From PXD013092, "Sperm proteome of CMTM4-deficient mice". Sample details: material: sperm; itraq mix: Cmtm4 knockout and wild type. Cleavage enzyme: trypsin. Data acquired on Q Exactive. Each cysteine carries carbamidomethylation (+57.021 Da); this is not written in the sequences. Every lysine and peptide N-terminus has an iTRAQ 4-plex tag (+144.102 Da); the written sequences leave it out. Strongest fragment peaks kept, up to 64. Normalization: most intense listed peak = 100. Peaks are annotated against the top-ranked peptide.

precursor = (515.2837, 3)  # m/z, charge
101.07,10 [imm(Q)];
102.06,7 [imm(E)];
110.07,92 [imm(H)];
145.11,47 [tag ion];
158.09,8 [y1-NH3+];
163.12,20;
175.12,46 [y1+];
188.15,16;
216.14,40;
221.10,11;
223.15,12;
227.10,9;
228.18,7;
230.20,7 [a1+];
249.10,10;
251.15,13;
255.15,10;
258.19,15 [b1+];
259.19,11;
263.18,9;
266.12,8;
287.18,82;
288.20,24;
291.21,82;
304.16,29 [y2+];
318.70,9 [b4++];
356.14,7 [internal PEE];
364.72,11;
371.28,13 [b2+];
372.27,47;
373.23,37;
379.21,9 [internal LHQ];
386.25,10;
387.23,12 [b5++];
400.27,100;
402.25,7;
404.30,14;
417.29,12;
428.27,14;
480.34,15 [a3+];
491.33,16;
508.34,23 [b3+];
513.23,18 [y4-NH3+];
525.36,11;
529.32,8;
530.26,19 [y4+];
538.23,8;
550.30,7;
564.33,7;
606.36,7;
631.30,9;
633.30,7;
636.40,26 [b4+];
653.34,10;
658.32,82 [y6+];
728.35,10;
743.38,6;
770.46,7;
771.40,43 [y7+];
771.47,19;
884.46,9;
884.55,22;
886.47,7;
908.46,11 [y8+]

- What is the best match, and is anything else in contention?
  ILHQHLGAPEER (near certain)

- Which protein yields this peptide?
  Myoferlin (Myof, Q69ZN7), residues 1702 to 1713.